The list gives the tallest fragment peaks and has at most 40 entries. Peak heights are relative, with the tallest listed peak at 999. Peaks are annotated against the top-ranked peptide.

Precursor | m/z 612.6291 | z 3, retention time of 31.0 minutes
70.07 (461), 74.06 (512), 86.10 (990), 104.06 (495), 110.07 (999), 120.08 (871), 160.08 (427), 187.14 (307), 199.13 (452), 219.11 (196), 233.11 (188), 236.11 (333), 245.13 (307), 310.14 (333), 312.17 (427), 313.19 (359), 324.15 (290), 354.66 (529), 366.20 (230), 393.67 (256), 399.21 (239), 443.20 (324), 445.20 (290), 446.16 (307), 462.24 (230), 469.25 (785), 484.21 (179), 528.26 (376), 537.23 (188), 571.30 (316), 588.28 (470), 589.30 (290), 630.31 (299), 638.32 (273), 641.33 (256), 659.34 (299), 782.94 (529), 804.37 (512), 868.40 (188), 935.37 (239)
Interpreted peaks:
m/z 74.06: a1
m/z 86.10: imm(L/I)
m/z 110.07: imm(H)
m/z 120.08: imm(F)
m/z 219.11: internal FA
m/z 245.13: internal PF
m/z 312.17: y2
m/z 393.67: y6-H2O 2+
m/z 399.21: b4-H2O
m/z 445.20: internal PFAE
m/z 528.26: b5-H2O
m/z 588.28: y4
m/z 641.33: b6-H2O
m/z 659.34: b6
m/z 804.37: y6
m/z 935.37: y7
Sequences that fit: {"TPFAELLEMTDFEHR": "80%"}

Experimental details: In terms of species, the sample is from Apis mellifera. enzyme=trypsin.